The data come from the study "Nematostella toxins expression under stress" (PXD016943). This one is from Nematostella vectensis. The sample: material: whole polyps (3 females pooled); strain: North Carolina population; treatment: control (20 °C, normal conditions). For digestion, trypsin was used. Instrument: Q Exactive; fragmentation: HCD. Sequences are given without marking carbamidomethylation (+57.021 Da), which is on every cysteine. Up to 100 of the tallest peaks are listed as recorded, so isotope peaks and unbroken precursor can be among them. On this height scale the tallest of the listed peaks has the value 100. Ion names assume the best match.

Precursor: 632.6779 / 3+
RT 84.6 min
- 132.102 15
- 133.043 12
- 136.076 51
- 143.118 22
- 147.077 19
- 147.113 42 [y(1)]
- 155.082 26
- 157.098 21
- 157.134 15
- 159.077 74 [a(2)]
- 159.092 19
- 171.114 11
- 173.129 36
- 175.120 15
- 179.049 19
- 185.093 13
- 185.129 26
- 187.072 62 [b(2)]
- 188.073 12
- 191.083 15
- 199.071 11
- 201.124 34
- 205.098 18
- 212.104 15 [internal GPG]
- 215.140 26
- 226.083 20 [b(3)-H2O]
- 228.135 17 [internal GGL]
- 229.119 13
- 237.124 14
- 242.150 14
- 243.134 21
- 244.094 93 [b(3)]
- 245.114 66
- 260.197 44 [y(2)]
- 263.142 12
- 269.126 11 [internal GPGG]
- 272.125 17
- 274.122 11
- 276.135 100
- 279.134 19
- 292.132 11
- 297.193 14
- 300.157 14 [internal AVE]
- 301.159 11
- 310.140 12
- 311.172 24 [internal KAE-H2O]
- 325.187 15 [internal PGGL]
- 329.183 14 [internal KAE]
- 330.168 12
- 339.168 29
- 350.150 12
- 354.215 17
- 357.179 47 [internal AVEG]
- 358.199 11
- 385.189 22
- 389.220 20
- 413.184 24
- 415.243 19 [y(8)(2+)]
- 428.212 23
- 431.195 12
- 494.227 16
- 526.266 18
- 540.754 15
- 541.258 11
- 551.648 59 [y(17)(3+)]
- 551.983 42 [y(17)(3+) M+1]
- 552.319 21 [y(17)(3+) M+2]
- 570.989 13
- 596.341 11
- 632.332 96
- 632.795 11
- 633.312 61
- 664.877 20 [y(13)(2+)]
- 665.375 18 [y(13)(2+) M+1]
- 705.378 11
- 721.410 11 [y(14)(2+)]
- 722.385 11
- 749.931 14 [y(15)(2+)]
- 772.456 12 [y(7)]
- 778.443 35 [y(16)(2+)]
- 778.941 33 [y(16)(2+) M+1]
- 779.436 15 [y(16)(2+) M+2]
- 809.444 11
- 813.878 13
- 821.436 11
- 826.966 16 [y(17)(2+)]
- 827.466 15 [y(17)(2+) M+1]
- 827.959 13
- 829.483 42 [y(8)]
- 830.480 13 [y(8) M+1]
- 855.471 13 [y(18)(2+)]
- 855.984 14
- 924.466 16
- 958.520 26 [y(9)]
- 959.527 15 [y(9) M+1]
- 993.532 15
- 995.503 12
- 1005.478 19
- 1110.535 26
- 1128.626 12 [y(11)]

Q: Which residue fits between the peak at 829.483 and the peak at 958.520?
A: They sit 129.037 apart, and that matches glutamate (E) (residue mass 129.043).

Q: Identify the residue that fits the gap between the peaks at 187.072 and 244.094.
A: Observed 57.022, residue mass 57.021, matched to glycine (G).

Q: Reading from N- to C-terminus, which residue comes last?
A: K, lysine.

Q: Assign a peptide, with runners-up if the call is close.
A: DAGPGGLSLAVEGPSKAEIK
Reliability: 99%
Next best: none found